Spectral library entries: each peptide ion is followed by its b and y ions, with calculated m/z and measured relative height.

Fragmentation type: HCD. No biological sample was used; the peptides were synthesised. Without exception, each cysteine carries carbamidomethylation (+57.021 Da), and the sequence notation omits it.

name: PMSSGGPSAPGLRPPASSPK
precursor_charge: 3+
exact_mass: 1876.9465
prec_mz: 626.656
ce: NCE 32
Product m/z, Abundance, assignment
147.113, 1786, y1
229.101, 2859, b2
244.166, 3179, y2
316.133, 1377, b3
331.198, 505, y3
418.230, 601, y4
553.819, 1503, y11^2
589.338, 453, y12^2
681.380, 2612, y14^2
683.372, 1155, y7
709.891, 1469, y15^2
738.402, 2637, y16^2
774.385, 514, b17^2
781.918, 2891, y17^2
825.434, 10000, y18^2
890.954, 2460, y19^2
1106.632, 3479, y11

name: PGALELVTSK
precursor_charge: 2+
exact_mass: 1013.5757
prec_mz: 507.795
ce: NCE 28
Product m/z, Abundance, assignment
147.113, 5234, y1
155.081, 548, b2
226.119, 432, b3
234.145, 10000, y2
339.203, 1500, b4
468.245, 470, b5
781.445, 1973, b8
868.477, 1229, b9

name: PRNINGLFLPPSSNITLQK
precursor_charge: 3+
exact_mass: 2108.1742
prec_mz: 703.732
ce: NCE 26
Product m/z, Abundance, assignment
147.113, 186, y1
275.171, 81, y2
326.680, 81, b6^2
383.222, 409, b7^2
388.255, 82, y3
456.756, 1170, b8^2
489.303, 111, y4
494.277, 282, y9^2
513.298, 373, b9^2
542.803, 10000, y10^2
561.825, 284, b10^2
595.331, 132, b5
599.346, 256, y11^2
652.353, 275, b6
765.437, 1090, b7
890.494, 144, y8
912.505, 2778, b8
987.547, 1755, y9
1025.589, 4004, b9
1084.600, 5840, y10
1197.684, 217, y11
1344.752, 74, y12

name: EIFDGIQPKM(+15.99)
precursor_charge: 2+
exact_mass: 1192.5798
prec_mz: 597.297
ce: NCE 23
Product m/z, Abundance, assignment
166.053, 735, y1
243.134, 2864, b2
294.148, 445, y2
345.186, 76, y6^2
390.202, 458, b3
391.201, 10000, y3
402.700, 94, y7^2
476.234, 3113, y8^2
505.229, 385, b4
519.260, 3149, y4
532.776, 246, y9^2
562.251, 453, b5
632.344, 620, y5
675.335, 938, b6
689.365, 2383, y6
803.393, 1317, b7
804.392, 3196, y7
900.446, 36, b8
951.460, 4954, y8
1028.541, 154, b9
1064.544, 28, y9

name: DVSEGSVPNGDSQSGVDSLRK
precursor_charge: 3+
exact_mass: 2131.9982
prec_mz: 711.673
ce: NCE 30
Product m/z, Abundance, assignment
147.113, 79, y1
215.103, 1707, b2
252.169, 43, y4^2
302.135, 494, b3
303.214, 110, y2
416.298, 48, y3
431.177, 90, b4
431.243, 90, y8^2
488.199, 130, b5
503.330, 584, y4
538.788, 98, y10^2
575.231, 152, b6
618.357, 335, y5
624.813, 177, y12^2
674.299, 55, b7
681.834, 365, y13^2
730.360, 10000, y14^2
774.447, 240, y7
779.895, 923, y15^2
823.411, 384, y16^2
851.921, 2166, y17^2
861.479, 457, y8
916.443, 494, y18^2
959.959, 1897, y19^2
989.537, 124, y9
1076.569, 557, y10
1191.596, 100, y11
1248.618, 310, y12
1362.661, 180, y13
1459.714, 989, y14

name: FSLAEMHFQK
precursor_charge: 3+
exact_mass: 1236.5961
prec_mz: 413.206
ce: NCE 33
Product m/z, Abundance, assignment
147.113, 3162, y1
235.108, 3000, b2
275.171, 1681, y2
280.153, 933, y4^2
345.673, 1488, y5^2
348.192, 77, b3
410.195, 1027, y6^2
422.240, 5820, y3
445.713, 5400, y7^2
502.255, 1675, y8^2
545.771, 730, y9^2
559.299, 5327, y4
690.339, 4666, y5
816.371, 292, b7
819.382, 4897, y6
890.419, 10000, y7
1003.503, 119, y8

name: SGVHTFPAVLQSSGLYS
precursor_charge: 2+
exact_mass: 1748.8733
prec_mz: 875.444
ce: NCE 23
Product m/z, Abundance, assignment
269.113, 4065, y2
382.197, 677, y3
439.219, 583, y4
505.277, 521, b10^2
526.251, 811, y5
569.306, 1278, b11^2
612.822, 1678, b12^2
613.283, 1653, y6
629.304, 1783, b6
656.338, 394, b13^2
684.849, 5483, b14^2
741.391, 10000, b15^2
797.394, 691, b8
803.417, 420, y15^2
822.923, 8916, b16^2
854.425, 2194, y8
896.462, 4756, b9
1009.547, 2615, b10
1121.584, 1132, y11
1137.605, 3184, b11
1224.637, 1259, b12
1311.669, 763, b13
1368.691, 1262, b14
1369.700, 512, y13
1481.775, 1803, b15

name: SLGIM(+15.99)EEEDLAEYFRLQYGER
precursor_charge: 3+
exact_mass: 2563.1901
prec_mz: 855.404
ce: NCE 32
Product m/z, Abundance, assignment
175.119, 2493, y1
181.095, 222, y3^2
201.123, 3765, b2
258.145, 7183, b3
361.183, 234, y3
371.229, 663, b4
383.198, 430, y6^2
518.264, 283, b5
524.246, 523, y4
534.783, 372, y8^2
616.315, 1886, y9^2
652.305, 438, y5
680.836, 1058, y10^2
716.354, 2637, y11^2
765.389, 817, y6
772.896, 7500, y12^2
830.410, 4343, y13^2
894.931, 6348, y14^2
959.453, 7529, y15^2
1023.974, 10000, y16^2
1097.491, 6855, y17^2
1154.034, 358, y18^2
1182.544, 2634, y19^2